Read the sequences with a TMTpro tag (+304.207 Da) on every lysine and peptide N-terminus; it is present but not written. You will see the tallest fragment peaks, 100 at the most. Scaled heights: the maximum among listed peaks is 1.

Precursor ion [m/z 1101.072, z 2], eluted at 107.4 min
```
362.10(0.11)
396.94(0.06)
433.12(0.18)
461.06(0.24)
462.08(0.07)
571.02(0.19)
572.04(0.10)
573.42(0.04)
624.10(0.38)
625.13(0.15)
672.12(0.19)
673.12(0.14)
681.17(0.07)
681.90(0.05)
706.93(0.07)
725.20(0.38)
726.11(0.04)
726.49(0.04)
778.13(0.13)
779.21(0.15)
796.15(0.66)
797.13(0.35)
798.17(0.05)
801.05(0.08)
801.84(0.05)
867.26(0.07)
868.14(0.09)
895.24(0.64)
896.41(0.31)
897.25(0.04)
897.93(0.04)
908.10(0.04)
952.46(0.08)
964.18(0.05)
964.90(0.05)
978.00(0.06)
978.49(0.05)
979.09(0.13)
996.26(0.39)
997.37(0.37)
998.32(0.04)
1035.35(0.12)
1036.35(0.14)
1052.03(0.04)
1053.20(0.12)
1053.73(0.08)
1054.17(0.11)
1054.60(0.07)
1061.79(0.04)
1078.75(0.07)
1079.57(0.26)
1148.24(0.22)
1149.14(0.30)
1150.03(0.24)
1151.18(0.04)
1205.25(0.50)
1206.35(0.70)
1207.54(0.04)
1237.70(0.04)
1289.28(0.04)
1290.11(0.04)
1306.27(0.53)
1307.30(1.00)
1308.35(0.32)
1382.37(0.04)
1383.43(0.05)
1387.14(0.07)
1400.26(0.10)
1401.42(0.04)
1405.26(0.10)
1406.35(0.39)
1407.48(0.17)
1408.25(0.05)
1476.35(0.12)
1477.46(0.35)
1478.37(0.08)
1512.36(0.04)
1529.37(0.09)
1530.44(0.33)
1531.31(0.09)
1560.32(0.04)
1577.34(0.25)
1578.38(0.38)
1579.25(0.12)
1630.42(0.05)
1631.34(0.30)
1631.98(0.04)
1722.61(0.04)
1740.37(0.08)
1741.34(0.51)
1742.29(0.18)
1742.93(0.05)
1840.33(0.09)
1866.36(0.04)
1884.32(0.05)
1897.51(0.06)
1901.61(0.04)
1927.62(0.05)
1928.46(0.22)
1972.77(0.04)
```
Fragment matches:
  571.02 y5
  672.12 y6
  801.05 y7
  964.18 y8
  1148.24 y10
  1205.25 y11
  1306.27 y12
  1476.35 y14
  362.10 b1
  461.06 b2
  624.10 b3
  725.20 b4
  796.15 b5
  895.24 b6
  996.26 b7
  1053.20 b8
  1529.37 b12
  1630.42 b13
  1927.62 b16
  1289.28 y12-NH3
  1722.61 y16-H2O
  778.13 b5-H2O
  1035.35 b8-H2O
  1382.37 b11-H2O
  1383.43 b11-NH3
  433.12 a2
  867.26 a6
  462.08 b2 isotope
  625.13 b3 isotope
  726.11 b4 isotope
  797.13 b5 isotope
  896.41 b6 isotope
  1290.11 y12-NH3 isotope
Top hit: GVYTAVTGPSYETPAEVR
Certainty: high, 99%
PTMs: only the fixed ones; Monoisotopic mass: 2200.1337 Da; Explained intensity: 41%; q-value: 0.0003; Measured neutral mass: 2200.129 Da; Residues whose order the peaks leave open: P9-S10, P14-E16, V17-R18

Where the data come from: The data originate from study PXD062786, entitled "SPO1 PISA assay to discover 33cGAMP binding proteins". Source organism: Bacillus phage SPO1. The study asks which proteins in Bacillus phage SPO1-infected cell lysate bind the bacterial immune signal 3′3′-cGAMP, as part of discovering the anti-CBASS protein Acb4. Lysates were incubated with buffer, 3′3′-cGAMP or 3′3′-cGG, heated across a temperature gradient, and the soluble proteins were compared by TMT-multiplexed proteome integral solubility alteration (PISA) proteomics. Sample details: material: phage-infected cell lysate; extract: soluble protein after heat treatment (PISA); multiplexed conditions: buffer control, 3′3′-cGAMP 200 µM, 3′3′-cGG 200 µM; heat gradient 48–58 °C. Protein cleavage by trypsin. Mass spectrometer Orbitrap Eclipse, fragmentation CID. The fragment scans are low resolution (about ±0.5 m/z).